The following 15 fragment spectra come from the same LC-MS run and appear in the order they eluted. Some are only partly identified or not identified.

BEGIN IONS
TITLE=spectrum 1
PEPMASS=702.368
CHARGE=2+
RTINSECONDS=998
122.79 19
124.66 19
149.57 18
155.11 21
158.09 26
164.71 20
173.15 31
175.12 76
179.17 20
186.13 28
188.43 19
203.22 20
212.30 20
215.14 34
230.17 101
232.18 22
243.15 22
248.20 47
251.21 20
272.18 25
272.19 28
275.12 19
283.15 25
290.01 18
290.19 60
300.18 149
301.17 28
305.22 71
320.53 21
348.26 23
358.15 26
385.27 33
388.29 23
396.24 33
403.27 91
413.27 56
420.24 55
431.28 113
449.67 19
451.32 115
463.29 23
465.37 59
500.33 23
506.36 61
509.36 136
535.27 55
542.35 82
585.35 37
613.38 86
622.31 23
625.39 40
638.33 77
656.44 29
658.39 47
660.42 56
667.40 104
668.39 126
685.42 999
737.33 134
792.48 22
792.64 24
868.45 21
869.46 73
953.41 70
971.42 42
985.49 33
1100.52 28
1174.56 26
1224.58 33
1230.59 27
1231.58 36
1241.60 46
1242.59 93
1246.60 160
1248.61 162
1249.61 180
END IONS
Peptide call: none found

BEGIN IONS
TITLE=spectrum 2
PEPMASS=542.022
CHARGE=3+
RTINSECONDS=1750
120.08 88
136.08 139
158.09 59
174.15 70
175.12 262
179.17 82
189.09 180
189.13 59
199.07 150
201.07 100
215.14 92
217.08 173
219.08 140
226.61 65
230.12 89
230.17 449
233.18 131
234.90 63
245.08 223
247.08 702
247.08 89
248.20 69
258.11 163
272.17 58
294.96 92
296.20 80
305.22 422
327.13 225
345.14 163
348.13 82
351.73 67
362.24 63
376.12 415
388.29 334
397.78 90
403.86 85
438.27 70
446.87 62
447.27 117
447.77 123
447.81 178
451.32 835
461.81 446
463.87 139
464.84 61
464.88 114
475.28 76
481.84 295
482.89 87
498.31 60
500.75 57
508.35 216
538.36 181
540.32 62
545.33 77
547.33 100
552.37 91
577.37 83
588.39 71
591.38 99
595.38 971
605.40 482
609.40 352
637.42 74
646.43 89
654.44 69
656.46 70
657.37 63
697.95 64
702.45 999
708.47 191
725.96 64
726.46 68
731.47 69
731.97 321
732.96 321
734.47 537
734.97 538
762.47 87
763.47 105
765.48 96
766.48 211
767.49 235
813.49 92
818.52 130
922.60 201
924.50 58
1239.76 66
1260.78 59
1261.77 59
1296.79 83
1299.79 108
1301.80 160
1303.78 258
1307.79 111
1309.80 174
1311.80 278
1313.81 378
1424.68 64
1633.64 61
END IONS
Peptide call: [TMTpro]-GK[TMTpro]QPPGK[TMTpro] [90%]
Chemical formula: C55[13C]21H129N13[15N]6O18
Order taken from the database: none
Identified fragments:
- cleaved tag, 305.22
- y4++, 351.73
- b1+, 362.24
- b2++, 397.78
- y1+, 451.32
- b3++, 461.81
- y2+, 508.35
- y3+, 605.40
- y4+, 702.45
- y5-NH3+, 813.49
- b3+, 922.60

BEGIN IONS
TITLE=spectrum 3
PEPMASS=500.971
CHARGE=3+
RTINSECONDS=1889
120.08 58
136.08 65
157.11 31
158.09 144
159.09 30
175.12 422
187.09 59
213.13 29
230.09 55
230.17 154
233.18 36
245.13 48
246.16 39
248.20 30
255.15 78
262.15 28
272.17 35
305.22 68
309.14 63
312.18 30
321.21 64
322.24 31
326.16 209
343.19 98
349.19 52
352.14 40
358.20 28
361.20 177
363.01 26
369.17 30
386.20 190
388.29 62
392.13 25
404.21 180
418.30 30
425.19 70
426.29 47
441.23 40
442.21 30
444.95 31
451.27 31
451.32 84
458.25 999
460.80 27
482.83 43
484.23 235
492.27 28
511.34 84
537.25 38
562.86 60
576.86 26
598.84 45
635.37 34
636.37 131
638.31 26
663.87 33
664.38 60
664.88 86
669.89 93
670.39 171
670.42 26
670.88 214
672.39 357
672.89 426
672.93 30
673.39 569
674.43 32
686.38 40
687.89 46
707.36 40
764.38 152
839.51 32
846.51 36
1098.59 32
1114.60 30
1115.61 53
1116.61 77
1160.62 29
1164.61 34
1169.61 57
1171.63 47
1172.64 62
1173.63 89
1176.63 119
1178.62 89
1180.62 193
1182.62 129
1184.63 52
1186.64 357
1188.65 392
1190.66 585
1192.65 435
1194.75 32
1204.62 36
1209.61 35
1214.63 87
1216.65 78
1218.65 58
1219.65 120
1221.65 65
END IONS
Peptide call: [TMTpro]-K[TMTpro]GGLGMSSR [90%]
Chemical formula: C51[13C]14H115N15[15N]4O18S
Order taken from the database: none
Identified fragments:
- y1-H2O+, 157.11
- y1-NH3+, 158.09
- y1+, 175.12
- y2-NH3+, 245.13
- y2+, 262.15
- cleaved tag, 305.22
- y3+, 349.19
- b3++, 426.29
- b4++, 482.83
- b5++, 511.34
- y5+, 537.25
- b6++, 576.86
- y7+, 707.36
- y8+, 764.38

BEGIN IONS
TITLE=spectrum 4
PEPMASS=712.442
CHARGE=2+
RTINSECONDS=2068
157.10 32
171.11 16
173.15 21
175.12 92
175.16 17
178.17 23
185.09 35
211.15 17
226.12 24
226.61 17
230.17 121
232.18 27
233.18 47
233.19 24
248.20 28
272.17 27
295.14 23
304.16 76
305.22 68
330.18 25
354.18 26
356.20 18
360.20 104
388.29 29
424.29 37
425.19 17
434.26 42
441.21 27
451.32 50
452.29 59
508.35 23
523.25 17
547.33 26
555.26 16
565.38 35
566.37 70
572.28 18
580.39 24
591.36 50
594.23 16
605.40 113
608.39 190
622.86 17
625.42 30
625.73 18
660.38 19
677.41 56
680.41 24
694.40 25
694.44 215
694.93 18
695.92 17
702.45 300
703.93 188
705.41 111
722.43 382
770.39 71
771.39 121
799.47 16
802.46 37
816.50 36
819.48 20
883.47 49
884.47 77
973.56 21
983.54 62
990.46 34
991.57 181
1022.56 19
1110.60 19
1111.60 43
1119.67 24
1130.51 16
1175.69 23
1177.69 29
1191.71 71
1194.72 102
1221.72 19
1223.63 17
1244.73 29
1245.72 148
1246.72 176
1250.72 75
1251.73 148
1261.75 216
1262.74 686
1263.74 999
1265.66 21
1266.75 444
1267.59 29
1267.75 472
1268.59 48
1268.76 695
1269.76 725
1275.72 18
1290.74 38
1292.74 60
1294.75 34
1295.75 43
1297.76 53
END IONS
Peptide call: [TMTpro]-FRNPPGK[TMTpro] [99%]
Chemical formula: C53[13C]14H108N14[15N]4O15
Order taken from the database: none
Identified fragments:
- cleaved tag, 305.22
- a1+, 424.29
- y1+, 451.32
- b1+, 452.29
- y2+, 508.35
- a2+, 580.39
- b2-NH3+, 591.36
- y3+, 605.40
- b2+, 608.39
- a3+, 694.44
- y4+, 702.45
- precursor-NH3++, 703.93
- b3-NH3+, 705.41
- b3+, 722.43
- y5-NH3+, 799.47
- b4-NH3+, 802.46
- y5+, 816.50
- b4+, 819.48
- b6+, 973.56

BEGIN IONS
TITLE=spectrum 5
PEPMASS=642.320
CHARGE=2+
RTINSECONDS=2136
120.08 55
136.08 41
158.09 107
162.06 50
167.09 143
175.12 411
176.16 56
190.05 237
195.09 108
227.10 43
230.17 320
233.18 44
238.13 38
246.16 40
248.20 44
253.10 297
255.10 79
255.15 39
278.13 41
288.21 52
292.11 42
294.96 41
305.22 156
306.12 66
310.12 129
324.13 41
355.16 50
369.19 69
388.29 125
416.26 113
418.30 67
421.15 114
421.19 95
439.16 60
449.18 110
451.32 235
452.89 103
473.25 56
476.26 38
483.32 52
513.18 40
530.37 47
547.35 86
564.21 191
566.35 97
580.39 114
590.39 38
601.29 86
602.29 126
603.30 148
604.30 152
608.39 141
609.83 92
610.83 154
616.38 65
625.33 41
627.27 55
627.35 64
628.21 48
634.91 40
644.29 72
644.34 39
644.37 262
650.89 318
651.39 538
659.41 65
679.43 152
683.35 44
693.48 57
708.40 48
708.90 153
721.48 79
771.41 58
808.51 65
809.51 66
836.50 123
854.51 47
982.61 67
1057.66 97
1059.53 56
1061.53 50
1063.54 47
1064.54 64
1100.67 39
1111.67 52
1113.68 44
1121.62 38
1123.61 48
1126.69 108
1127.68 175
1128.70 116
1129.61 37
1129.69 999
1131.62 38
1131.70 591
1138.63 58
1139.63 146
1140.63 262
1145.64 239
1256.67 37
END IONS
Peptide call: [Acetyl]-M[Oxidation]EEGGRDK[TMTpro] [30%]
Identified fragments:
- a1+, 162.06
- b1+, 190.05
- b2-CH4SO+, 255.10
- cleaved tag, 305.22
- y1+, 451.32
- y2+, 566.35
- y5+, 836.50

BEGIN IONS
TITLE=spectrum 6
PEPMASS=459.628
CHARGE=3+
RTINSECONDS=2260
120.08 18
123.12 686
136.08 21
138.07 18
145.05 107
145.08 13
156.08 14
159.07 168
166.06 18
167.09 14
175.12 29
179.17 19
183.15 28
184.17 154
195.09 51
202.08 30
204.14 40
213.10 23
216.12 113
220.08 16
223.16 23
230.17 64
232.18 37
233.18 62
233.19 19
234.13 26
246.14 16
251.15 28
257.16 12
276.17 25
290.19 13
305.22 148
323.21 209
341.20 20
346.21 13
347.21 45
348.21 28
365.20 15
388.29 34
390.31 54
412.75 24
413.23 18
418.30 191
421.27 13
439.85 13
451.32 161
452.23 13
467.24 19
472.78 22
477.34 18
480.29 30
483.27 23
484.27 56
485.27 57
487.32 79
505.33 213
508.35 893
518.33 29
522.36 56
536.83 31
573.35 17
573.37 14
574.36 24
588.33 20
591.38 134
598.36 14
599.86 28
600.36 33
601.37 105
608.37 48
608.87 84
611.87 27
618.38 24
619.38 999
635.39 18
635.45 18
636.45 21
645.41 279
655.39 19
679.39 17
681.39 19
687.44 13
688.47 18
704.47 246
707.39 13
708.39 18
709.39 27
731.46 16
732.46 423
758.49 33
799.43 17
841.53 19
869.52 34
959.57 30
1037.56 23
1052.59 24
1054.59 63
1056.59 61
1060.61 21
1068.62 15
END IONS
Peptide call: [TMTpro]-LSNLHGK[TMTpro] [90%]
Chemical formula: C49[13C]14H107N13[15N]4O16
Order taken from the database: none
Identified fragments:
- internal-HG-CO, 167.09
- internal-HG, 195.09
- internal-SN, 202.08
- internal-LH-CO, 223.16
- internal-LH, 251.15
- cleaved tag, 305.22
- y3++, 323.21
- internal-NLH, 365.20
- a1+, 390.31
- b1+, 418.30
- y1+, 451.32
- internal-SNLH, 452.23
- a2+, 477.34
- y6++, 480.29
- b2-H2O+, 487.32
- b2+, 505.33
- y2+, 508.35
- a3+, 591.38
- b3-H2O+, 601.37
- b3+, 619.38
- y3+, 645.41
- a4+, 704.47
- b4+, 732.46
- y4+, 758.49
- a5+, 841.53
- b5+, 869.52
- y6+, 959.57

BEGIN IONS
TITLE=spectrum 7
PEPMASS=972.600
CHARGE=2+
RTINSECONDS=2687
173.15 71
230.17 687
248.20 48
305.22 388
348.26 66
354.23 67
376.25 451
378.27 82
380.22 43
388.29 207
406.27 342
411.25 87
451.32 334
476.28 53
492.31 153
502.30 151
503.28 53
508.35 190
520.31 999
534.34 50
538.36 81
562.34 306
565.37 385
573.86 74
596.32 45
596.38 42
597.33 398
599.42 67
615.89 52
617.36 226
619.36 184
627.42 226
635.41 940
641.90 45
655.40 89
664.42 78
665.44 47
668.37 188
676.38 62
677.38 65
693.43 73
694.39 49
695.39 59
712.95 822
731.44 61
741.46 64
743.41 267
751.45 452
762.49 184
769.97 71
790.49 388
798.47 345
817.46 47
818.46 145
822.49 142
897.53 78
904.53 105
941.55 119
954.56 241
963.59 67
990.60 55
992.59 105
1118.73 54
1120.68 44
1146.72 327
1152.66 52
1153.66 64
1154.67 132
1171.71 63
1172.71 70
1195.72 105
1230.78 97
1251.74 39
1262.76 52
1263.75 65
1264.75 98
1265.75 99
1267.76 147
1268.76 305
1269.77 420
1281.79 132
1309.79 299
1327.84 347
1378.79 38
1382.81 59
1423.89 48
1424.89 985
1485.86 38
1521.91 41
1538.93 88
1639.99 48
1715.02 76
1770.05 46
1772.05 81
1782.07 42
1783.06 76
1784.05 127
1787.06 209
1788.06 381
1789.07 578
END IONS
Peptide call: [TMTpro]-TNPPK[TMTpro]YPSK[TMTpro] [99%]
Chemical formula: C71[13C]21H149N15[15N]6O23
Order taken from the database: none
Identified fragments:
- cleaved tag, 305.22
- a1+, 378.27
- b1+, 406.27
- y1+, 451.32
- a2+, 492.31
- b2-H2O+, 502.30
- b2-NH3+, 503.28
- b2+, 520.31
- y2+, 538.36
- b5++, 573.86
- y5++, 615.89
- b3+, 617.36
- internal-PPK[TMTpro], 627.42
- y3+, 635.41
- b6++, 655.40
- y6++, 664.42
- internal-PK[TMTpro]Y, 693.43
- y7++, 712.95
- internal-NPPK[TMTpro], 741.46
- y8++, 769.97
- internal-PPK[TMTpro]Y, 790.49
- y4+, 798.47
- precursor-H2O++, 963.59
- a5+, 1118.73
- b5+, 1146.72
- y5+, 1230.78
- a6+, 1281.79
- b6+, 1309.79
- y6+, 1327.84
- y7+, 1424.89
- y8-NH3+, 1521.91
- y8+, 1538.93

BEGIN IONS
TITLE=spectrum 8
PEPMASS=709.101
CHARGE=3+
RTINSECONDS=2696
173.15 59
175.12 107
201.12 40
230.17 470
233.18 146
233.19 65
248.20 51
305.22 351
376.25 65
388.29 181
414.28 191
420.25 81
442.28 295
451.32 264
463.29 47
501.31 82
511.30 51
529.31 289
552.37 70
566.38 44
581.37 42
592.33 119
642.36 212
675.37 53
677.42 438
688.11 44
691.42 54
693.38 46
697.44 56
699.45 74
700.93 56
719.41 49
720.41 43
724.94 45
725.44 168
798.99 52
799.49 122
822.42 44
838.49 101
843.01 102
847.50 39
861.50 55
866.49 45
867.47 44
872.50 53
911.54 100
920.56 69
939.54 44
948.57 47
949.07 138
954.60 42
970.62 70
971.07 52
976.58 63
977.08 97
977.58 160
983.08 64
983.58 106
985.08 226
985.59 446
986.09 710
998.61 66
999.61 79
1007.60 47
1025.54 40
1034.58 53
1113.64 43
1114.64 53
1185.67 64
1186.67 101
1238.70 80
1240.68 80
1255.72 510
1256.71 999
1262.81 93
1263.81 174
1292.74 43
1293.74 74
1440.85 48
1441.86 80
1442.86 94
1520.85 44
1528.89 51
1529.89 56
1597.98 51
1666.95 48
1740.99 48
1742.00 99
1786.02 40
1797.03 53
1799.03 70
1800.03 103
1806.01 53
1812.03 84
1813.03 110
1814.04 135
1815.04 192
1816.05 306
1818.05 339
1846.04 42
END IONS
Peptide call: [TMTpro]-HSPVFSGK[TMTpro]PEK[TMTpro] [50%]
Identified fragments:
- cleaved tag, 305.22
- a1+, 414.28
- b1+, 442.28
- y1+, 451.32
- a2+, 501.31
- b2-H2O+, 511.30
- b2+, 529.31
- y3+, 677.42
- a4+, 697.44
- y7++, 700.93
- b8++, 724.94
- b4+, 725.44
- y9++, 798.99
- b5+, 872.50
- b9-NH3+, 1528.89
- b9-NH3+ iso1, 1529.89

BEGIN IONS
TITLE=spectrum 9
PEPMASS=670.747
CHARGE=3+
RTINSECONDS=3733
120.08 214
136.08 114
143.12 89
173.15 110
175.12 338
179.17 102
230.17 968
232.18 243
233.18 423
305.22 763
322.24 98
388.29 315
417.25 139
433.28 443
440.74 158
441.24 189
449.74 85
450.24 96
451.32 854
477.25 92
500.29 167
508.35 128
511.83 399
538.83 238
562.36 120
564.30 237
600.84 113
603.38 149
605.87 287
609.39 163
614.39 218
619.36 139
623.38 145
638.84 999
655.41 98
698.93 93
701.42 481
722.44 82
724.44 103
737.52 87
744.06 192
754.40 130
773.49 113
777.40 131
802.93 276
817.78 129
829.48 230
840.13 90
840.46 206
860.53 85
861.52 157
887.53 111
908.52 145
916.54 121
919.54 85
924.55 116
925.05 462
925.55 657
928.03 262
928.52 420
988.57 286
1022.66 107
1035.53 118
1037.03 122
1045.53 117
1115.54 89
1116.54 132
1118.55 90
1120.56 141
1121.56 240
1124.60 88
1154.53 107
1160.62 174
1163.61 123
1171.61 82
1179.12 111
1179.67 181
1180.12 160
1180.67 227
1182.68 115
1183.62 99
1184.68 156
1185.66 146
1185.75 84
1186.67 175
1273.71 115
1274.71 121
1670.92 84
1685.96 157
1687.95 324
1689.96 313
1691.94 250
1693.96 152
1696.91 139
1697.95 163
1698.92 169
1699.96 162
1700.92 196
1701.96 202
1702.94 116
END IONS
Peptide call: [TMTpro]-K[TMTpro]IGDTSVSYK[TMTpro] [99%]
Chemical formula: C72[13C]21H155N15[15N]6O26
Order taken from the database: G3-D4
Identified fragments:
- Imm-Y, 136.08
- cleaved tag, 305.22
- y1+, 451.32
- b4++, 511.83
- b5++, 562.36
- b6++, 605.87
- y2+, 614.39
- b7++, 655.41
- b8++, 698.93
- y3+, 701.42
- b1+, 737.52
- y5+, 887.53
- y6+, 988.57
- b4+, 1022.66
- y8+, 1160.62
- y9+, 1273.71
- y9+ iso1, 1274.71

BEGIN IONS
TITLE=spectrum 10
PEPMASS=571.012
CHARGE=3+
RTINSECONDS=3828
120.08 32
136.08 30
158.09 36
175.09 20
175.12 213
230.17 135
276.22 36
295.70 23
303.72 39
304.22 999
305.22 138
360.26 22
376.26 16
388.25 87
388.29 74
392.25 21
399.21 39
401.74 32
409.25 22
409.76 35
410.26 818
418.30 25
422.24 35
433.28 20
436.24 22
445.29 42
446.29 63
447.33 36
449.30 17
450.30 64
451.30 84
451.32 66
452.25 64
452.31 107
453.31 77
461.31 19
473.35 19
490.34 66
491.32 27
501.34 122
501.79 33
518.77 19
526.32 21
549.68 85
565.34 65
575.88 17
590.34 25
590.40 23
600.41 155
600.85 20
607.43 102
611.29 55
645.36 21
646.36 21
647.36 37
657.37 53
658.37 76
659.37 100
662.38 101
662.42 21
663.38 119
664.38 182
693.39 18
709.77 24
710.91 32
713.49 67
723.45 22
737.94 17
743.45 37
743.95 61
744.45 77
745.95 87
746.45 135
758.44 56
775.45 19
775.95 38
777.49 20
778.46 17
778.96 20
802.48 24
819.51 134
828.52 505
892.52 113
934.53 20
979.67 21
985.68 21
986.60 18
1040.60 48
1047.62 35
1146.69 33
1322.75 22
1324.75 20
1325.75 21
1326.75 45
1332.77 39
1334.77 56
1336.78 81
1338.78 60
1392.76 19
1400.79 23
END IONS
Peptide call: [TMTpro]-M[Oxidation]LVIDPDK[TMTpro]R [99%]
Chemical formula: C63[13C]14H133N15[15N]4O21S
Order taken from the database: P6-D7
Identified fragments:
- y1-NH3+, 158.09
- y1+, 175.12
- y2-NH3++, 295.70
- y2++, 304.22
- cleaved tag, 305.22
- y4-NH3++, 401.74
- y4++, 410.26
- b1+, 452.25
- b2-CH4SO+, 501.34
- precursor-CH4SO+++, 549.68
- b2+, 565.34
- y2-NH3+, 590.40
- b3-CH4SO+, 600.41
- y2+, 607.43
- b4-CH4SO+, 713.49
- b4+, 777.49
- y4-NH3+, 802.48
- y4+, 819.51
- b5-CH4SO+, 828.52
- b5+, 892.52
- y5+, 934.53
- b7-CH4SO+, 1040.60
- y6+, 1047.62
- y7+, 1146.69

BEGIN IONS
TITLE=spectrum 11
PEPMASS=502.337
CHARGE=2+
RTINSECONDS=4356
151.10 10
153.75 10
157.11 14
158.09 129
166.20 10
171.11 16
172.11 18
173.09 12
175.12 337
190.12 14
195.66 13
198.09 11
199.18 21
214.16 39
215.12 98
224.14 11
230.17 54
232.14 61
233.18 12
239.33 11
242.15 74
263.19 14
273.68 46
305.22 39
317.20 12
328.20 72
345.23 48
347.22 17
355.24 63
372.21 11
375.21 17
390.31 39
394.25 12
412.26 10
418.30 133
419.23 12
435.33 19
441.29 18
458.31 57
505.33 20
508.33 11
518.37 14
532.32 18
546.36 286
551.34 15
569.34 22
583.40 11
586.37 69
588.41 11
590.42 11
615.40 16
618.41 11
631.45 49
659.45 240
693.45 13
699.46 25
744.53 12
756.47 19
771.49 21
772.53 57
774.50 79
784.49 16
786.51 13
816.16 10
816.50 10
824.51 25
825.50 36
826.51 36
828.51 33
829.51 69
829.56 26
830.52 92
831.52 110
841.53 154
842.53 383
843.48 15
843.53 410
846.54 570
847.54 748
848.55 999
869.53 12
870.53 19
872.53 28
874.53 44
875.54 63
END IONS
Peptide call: [TMTpro]-LAGLIGR [25%] / [TMTpro]-LAGLLGR [25%]
Leucine and isoleucine cannot be told apart here.
Identified fragments under the best match:
- y1-H2O+, 157.11
- y1-NH3+, 158.09
- y1+, 175.12
- y2-NH3+, 215.12
- y2+, 232.14
- internal-AGL, 242.15
- cleaved tag, 305.22
- y3-NH3+, 328.20
- y3+, 345.23
- internal-AGLI, 355.24
- a1+, 390.31
- b1+, 418.30
- y4-NH3+, 441.29
- y4+, 458.31
- a3+, 518.37
- b3+, 546.36
- y6-NH3+, 569.34
- y6+, 586.37
- a4+, 631.45
- b4+, 659.45
- a5+, 744.53
- b5+, 772.53
- b6+, 829.56

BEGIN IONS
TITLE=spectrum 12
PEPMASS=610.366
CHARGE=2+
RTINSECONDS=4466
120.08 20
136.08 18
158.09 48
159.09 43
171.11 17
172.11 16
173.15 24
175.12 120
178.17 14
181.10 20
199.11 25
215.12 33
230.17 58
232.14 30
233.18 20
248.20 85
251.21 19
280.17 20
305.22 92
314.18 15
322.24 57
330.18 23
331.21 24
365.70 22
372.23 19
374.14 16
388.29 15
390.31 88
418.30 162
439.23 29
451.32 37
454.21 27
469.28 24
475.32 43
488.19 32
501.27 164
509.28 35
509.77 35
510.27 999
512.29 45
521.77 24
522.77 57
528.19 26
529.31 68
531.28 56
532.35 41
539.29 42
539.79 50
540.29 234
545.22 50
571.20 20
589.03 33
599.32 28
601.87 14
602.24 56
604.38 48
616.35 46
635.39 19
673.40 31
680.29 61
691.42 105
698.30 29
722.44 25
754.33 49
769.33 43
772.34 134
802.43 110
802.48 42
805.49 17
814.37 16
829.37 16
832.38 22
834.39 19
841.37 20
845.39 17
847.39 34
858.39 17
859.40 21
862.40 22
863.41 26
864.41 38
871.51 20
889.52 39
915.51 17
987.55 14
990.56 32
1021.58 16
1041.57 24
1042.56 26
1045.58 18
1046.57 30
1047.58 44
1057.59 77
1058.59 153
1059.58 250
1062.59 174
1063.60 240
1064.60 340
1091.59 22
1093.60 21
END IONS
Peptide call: [TMTpro]-IWSPTVGR [85%]
Chemical formula: C50[13C]7H91N13[15N]2O14
Order taken from the database: P4-T5
Identified fragments:
- y1-NH3+, 158.09
- Imm-W, 159.09
- y1+, 175.12
- y2-NH3+, 215.12
- y2+, 232.14
- cleaved tag, 305.22
- y3-NH3+, 314.18
- y3+, 331.21
- a1+, 390.31
- b1+, 418.30
- y5-NH3+, 512.29
- y5+, 529.31
- y6-NH3+, 599.32
- b2+, 604.38
- y6+, 616.35
- b3-H2O+, 673.40
- b3+, 691.42
- y7+, 802.43
- b5-H2O+, 871.51
- b5+, 889.52

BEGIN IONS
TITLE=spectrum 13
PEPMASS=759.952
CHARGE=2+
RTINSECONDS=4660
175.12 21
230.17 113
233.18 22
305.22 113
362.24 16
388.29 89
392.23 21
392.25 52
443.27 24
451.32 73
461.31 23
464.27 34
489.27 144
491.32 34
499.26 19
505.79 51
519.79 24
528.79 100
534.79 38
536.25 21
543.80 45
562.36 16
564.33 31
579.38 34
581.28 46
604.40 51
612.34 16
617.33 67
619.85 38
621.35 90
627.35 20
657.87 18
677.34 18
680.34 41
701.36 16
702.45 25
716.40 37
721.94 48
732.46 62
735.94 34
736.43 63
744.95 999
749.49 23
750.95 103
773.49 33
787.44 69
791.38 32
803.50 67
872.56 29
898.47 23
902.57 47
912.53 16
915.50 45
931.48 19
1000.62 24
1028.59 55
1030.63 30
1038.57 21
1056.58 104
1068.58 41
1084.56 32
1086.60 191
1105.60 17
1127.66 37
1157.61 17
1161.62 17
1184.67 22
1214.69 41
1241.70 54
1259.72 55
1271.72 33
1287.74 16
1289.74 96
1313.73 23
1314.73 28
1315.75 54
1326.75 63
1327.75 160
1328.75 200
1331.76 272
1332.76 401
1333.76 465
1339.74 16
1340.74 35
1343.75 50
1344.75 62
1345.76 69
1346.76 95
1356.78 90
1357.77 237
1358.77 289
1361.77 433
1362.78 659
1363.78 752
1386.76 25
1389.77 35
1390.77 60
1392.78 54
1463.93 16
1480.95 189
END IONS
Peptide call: none found

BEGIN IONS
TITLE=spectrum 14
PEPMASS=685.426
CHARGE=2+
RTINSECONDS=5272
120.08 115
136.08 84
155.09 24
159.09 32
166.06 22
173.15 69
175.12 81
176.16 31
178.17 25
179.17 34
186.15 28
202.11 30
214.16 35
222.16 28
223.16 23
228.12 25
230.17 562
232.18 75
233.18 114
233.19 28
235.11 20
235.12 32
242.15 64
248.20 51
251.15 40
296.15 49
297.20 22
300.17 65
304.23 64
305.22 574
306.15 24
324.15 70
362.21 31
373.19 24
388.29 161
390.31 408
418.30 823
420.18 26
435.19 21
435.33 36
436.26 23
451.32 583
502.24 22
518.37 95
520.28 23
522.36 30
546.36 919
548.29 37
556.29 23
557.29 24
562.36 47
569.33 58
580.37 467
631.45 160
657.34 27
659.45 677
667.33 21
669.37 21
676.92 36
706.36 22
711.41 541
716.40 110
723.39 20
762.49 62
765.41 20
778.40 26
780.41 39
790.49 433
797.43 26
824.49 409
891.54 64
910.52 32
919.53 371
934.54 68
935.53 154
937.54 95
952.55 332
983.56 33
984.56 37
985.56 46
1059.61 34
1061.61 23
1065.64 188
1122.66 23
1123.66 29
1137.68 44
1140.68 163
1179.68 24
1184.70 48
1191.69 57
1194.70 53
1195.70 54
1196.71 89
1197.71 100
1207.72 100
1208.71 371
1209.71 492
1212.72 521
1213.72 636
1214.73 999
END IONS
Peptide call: [TMTpro]-AGLLMEK[TMTpro] [35%]
Identified fragments:
- cleaved tag, 305.22
- y1+, 451.32
- a3+, 518.37
- b3+, 546.36
- y2-H2O+, 562.36
- y2+, 580.37
- a4+, 631.45
- b4+, 659.45
- precursor-NH3++, 676.92
- y3+, 711.41
- a5+, 762.49
- b5+, 790.49
- y4+, 824.49
- a6+, 891.54
- b6+, 919.53

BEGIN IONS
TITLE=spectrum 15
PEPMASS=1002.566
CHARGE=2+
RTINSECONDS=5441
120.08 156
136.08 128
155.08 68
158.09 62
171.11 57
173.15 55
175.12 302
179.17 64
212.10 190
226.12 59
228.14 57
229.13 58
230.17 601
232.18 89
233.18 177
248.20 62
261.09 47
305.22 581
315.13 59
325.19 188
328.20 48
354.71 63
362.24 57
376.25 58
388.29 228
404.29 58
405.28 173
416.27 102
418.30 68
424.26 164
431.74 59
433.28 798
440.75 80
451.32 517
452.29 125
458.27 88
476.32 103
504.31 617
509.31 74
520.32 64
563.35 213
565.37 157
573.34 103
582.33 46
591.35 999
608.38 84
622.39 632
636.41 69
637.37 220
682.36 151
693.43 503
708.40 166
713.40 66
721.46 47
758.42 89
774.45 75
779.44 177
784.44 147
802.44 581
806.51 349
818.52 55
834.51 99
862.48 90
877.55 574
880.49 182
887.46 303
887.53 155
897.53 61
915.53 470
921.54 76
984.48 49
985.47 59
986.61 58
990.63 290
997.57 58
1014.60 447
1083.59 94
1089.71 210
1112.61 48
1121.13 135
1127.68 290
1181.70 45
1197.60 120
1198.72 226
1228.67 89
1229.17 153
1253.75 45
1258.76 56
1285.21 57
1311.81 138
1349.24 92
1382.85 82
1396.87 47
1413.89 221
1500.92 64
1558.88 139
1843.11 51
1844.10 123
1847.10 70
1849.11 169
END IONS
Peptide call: [TMTpro]-GFGFAIADSPTGQK[TMTpro] [85%]
Chemical formula: C79[13C]14H144N18[15N]4O26
Order taken from the database: G3-F4, A7-D8, P10-T11, G12-Q13
Identified fragments:
- Imm-F, 120.08
- cleaved tag, 305.22
- b1+, 362.24
- y1+, 451.32
- b2+, 509.31
- y3+, 636.41
- y10-H2O++, 637.37
- b4+, 713.40
- b5+, 784.44
- y5+, 834.51
- b6+, 897.53
- y6+, 921.54
- b8+, 1083.59

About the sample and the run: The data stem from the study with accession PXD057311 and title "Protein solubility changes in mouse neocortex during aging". The sample is from Mus musculus. The sample: run type: fraction series; material: neocortex; fraction: basic pH fraction 20. Digestion: trypsin. Instrument: Orbitrap Exploris 480, HCD.